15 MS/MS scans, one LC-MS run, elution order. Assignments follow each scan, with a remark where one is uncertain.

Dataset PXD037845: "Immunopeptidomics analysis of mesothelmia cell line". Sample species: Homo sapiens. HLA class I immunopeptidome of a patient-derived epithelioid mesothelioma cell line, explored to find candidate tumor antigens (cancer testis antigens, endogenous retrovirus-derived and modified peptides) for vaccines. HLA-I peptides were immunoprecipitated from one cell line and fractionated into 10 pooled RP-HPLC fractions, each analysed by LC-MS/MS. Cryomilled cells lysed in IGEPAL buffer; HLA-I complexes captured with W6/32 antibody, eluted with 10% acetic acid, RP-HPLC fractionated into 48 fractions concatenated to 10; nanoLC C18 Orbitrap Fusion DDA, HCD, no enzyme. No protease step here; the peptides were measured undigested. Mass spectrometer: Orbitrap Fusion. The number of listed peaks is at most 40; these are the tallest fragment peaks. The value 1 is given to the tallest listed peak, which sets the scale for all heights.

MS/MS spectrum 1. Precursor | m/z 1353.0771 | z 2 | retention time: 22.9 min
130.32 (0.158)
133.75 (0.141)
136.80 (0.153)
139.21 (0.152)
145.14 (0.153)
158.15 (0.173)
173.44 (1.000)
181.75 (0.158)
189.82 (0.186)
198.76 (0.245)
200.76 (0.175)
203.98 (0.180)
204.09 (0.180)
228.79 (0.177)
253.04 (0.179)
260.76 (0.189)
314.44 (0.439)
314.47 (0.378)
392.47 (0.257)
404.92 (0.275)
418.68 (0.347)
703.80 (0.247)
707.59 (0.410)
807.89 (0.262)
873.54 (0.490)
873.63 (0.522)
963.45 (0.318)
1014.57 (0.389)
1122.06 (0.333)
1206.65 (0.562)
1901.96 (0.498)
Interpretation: unknown
Measured neutral mass: 2704.140 Da

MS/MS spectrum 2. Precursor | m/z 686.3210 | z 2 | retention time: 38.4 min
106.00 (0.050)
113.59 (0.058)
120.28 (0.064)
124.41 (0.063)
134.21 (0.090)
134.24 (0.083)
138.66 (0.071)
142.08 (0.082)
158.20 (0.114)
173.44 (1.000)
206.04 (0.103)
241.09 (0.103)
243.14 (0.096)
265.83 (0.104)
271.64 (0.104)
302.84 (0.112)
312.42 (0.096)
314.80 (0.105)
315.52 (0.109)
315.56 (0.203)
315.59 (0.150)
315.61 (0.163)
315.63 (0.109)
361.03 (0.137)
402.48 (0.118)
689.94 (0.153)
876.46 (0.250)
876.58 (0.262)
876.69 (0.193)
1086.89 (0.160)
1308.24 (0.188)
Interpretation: no peptide assigned
Measured neutral mass: 1370.627 Da

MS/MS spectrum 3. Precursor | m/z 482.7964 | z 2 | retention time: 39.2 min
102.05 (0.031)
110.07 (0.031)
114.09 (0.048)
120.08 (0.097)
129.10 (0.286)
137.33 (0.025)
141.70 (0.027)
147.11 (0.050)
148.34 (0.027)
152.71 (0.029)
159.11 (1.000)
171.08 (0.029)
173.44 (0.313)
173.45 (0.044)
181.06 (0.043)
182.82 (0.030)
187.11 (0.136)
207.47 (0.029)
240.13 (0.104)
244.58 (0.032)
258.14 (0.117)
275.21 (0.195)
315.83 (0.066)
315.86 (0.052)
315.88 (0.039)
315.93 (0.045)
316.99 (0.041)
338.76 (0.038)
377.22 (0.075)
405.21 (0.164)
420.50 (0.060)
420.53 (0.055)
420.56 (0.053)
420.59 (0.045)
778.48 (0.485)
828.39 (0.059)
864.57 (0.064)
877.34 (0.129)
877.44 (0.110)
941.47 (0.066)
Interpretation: VSAATFLKK 65% or anything else 35%
Measured neutral mass: 963.578 Da
Assignments: {"159.11": "a2", "778.48": "y7", "129.10": "y1-H2O", "275.21": "y2", "187.11": "b2", "258.14": "b3", "240.13": "b3-H2O", "120.08": "immonium F", "147.11": "y1"}

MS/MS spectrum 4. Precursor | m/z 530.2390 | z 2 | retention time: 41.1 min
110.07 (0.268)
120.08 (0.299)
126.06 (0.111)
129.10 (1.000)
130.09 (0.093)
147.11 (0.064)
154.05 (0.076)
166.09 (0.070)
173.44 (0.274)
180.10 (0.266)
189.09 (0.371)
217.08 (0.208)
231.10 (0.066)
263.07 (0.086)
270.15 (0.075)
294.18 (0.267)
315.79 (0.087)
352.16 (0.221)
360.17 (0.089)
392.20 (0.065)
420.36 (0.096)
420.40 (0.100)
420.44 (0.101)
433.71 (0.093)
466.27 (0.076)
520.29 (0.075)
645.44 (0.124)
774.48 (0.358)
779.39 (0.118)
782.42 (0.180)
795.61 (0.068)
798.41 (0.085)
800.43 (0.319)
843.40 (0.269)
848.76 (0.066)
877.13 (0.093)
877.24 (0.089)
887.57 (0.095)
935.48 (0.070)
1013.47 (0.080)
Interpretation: DTEM[+15.9949]TTAKF 75% or anything else 25%
Measured neutral mass: 1058.463 Da
Assignments: {"189.09": "a2", "120.08": "immonium F", "843.40": "y7", "294.18": "y2", "217.08": "b2", "779.39": "y7-CH4SO", "466.27": "y4", "166.09": "y1"}

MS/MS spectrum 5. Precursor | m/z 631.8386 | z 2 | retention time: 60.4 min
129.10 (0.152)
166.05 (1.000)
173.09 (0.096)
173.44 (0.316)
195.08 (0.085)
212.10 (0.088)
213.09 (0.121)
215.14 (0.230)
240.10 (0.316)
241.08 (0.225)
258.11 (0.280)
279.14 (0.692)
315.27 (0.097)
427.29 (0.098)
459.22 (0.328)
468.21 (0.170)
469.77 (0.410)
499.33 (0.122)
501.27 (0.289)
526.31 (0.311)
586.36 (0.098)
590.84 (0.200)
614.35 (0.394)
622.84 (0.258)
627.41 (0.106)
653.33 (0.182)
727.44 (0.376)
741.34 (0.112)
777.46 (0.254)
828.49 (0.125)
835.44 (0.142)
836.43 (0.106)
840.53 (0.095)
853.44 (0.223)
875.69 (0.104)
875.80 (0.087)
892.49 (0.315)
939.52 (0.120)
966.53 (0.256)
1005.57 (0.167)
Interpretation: QEIDGKSLLLM[+15.9949] 98%
Mods: oxidation on M11; Chemical formula: C54H95N13O19S; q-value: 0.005; Measured neutral mass: 1261.663 Da
Assignments: {"166.05": "y1", "279.14": "y2", "240.10": "b2-H2O", "892.49": "y8", "258.11": "b2", "622.84": "p-H2O++", "966.53": "b9-H2O", "777.46": "y7", "215.14": "y2-CH4SO", "241.08": "b2-NH3", "853.44": "b8-H2O", "653.33": "b6-H2O", "468.21": "b4-H2O", "1005.57": "y9", "828.49": "y8-CH4SO", "741.34": "b7-NH3", "427.29": "int(SLLL)"}

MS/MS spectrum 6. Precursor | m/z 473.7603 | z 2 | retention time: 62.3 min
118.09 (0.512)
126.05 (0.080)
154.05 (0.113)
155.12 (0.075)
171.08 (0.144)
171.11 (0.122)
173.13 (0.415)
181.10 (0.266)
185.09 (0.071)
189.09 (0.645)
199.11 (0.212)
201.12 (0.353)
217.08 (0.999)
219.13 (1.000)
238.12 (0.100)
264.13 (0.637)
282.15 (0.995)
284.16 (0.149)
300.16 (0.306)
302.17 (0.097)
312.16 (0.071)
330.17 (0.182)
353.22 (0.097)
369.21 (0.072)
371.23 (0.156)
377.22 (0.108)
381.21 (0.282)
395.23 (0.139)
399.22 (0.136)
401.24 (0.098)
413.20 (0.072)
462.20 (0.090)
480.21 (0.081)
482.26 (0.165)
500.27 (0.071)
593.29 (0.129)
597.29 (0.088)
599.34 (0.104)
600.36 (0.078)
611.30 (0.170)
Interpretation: SELPTTVTV 80% or anything else 20%
Measured neutral mass: 945.506 Da
Assignments: {"219.13": "y2", "217.08": "b2", "282.15": "int(PTT-H2O)", "189.09": "a2", "118.09": "y1", "201.12": "y2-H2O", "300.16": "int(PTT)", "181.10": "int(PT-H2O)", "199.11": "int(PT)", "330.17": "b3", "611.30": "b6-H2O", "399.22": "int(PTTV)", "171.11": "int(PT-CO)", "599.34": "y6-H2O", "401.24": "y4-H2O", "302.17": "a3", "312.16": "b3-H2O", "500.27": "int(PTTVT)"}

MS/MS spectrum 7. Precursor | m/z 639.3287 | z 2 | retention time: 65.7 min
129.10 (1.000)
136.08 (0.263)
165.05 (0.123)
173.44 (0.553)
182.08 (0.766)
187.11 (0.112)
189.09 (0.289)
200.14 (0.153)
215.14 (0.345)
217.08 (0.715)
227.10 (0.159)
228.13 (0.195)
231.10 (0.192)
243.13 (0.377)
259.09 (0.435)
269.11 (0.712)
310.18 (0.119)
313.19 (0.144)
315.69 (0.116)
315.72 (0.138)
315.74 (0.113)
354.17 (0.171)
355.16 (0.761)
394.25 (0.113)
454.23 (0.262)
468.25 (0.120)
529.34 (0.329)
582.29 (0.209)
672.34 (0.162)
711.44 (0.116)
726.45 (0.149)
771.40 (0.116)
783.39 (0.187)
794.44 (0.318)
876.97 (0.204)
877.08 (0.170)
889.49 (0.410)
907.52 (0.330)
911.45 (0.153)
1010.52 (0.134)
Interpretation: no peptide assigned
Measured neutral mass: 1276.643 Da

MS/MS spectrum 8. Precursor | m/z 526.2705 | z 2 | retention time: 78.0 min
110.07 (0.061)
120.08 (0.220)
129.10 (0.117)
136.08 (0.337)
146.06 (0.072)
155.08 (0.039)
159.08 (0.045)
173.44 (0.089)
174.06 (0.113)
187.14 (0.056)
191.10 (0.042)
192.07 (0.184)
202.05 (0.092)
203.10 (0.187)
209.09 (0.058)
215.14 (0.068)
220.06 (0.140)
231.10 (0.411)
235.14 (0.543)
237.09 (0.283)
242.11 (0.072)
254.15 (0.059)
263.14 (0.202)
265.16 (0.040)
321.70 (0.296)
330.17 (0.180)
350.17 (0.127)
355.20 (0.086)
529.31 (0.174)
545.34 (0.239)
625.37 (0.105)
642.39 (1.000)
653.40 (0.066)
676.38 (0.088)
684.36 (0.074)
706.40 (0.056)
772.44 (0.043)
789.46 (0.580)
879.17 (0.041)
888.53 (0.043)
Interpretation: no reliable match
Measured neutral mass: 1050.526 Da

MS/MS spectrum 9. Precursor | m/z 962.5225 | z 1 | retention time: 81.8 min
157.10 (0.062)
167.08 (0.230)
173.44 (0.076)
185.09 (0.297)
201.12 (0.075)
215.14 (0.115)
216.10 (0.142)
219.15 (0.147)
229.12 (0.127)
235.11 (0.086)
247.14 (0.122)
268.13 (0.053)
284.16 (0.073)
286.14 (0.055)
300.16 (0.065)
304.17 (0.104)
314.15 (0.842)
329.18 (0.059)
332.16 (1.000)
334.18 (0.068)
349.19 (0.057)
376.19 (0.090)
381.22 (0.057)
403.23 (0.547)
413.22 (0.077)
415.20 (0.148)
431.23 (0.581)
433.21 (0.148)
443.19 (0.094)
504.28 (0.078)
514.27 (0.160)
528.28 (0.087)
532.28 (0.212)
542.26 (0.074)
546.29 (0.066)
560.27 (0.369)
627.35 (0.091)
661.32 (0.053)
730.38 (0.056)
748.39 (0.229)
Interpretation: LTSPFVEGL 85% or FSPVELASI 5%
Mods: none; Chemical formula: C45H71N9O14; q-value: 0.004; Measured neutral mass: 961.515 Da
Assignments for the first candidate: {"748.39": "y7", "215.14": "b2", "627.35": "b6-H2O", "528.28": "b5-H2O", "546.29": "b5", "300.16": "y3-H2O", "381.22": "b4-H2O", "730.38": "y7-H2O"}

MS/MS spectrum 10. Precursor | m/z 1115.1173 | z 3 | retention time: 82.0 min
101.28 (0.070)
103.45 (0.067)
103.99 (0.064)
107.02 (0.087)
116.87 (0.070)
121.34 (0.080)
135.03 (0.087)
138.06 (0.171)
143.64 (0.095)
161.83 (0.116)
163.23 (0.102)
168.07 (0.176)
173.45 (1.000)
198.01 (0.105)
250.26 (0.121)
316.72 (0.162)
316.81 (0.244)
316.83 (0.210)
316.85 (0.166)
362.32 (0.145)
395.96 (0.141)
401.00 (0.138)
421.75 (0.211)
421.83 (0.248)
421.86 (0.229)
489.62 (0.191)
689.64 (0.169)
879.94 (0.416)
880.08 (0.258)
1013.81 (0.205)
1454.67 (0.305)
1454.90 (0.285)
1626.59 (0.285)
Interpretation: unknown
Measured neutral mass: 3342.330 Da

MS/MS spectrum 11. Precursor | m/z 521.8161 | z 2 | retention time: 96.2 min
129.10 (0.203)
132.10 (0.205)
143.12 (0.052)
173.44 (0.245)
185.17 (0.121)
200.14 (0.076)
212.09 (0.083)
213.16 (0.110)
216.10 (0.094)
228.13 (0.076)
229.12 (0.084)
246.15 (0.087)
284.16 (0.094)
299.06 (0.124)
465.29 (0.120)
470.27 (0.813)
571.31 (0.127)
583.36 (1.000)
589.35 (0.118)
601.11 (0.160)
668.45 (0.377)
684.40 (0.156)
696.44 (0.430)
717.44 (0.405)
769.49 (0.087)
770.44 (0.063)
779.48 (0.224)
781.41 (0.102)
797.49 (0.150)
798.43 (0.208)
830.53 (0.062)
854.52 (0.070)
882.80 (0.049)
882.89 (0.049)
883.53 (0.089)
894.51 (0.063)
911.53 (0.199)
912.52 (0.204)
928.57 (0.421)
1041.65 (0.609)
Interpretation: not identified
Measured neutral mass: 1041.618 Da

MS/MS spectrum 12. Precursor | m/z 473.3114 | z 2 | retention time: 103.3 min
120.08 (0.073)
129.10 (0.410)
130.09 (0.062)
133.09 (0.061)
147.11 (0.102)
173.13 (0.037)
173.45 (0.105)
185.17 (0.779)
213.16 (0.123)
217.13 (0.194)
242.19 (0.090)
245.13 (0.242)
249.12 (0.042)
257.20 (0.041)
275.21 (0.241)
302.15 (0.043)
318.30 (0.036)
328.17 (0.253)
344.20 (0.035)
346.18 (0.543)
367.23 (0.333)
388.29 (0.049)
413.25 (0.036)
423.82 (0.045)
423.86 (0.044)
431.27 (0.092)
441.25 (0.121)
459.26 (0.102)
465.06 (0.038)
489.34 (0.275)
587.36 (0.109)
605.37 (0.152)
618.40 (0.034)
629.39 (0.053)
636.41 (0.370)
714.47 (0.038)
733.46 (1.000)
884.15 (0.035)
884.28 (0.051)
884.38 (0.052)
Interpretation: VIPFTIKK 98%
Mods: none; Chemical formula: C47H80N10O10; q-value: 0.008; Measured neutral mass: 944.608 Da
Assignments: {"733.46": "y6", "185.17": "a2", "346.18": "int(PFT)", "129.10": "y1-H2O", "636.41": "y5", "367.23": "y6++", "489.34": "y4", "328.17": "int(PFT-H2O)", "245.13": "int(PF)", "275.21": "y2", "217.13": "int(PF-CO)", "213.16": "b2", "587.36": "int(PFTIK)", "459.26": "int(IPFT)", "147.11": "y1", "242.19": "int(IK)", "120.08": "immonium F", "130.09": "y1-NH3", "388.29": "y3", "249.12": "int(FT)", "257.20": "y2-H2O", "618.40": "y5-H2O"}

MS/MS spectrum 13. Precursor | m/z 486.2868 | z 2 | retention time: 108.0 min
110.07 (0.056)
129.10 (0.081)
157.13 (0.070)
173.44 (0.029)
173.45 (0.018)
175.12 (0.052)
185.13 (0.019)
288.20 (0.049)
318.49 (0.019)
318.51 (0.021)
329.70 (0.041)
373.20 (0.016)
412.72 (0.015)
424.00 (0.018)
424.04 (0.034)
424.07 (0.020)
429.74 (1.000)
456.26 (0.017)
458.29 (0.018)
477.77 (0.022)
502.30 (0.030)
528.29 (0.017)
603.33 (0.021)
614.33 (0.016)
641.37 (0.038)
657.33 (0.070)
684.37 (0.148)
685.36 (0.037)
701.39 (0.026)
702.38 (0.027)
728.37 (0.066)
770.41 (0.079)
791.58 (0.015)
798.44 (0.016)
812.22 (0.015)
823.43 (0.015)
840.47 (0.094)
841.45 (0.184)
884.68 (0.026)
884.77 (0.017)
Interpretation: LAERVDRL 90%
Mods: none; Chemical formula: C41H74N14O13; Measured neutral mass: 970.559 Da
Assignments: {"429.74": "y7++", "841.45": "y7-NH3", "684.37": "b6", "840.47": "b7", "770.41": "y6-NH3", "157.13": "a2", "288.20": "y2", "329.70": "y5++", "641.37": "y5-NH3", "502.30": "y4", "477.77": "p-NH3++", "185.13": "b2", "456.26": "int(AERV)"}

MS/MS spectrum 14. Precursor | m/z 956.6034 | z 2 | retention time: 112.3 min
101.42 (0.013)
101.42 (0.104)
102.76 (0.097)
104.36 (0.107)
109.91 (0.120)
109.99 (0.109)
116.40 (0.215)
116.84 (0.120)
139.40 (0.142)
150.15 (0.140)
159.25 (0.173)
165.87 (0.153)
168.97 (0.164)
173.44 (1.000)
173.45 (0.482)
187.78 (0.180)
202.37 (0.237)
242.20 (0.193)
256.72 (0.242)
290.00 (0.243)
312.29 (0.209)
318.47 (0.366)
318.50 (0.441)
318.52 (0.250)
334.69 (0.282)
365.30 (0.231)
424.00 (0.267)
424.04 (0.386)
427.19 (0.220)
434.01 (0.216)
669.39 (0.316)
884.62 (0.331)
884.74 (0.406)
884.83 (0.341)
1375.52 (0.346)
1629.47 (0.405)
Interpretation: not identified
Measured neutral mass: 1911.192 Da

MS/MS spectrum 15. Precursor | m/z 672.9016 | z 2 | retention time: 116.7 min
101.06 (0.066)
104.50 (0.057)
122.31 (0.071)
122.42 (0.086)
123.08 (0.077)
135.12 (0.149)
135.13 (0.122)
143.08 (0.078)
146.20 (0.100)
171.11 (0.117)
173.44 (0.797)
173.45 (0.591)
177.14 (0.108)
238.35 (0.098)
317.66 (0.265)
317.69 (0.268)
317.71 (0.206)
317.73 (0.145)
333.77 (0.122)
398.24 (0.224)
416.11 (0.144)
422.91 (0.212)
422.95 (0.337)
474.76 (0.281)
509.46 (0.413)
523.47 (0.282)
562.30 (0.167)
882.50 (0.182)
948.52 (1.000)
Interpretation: not identified
Measured neutral mass: 1343.789 Da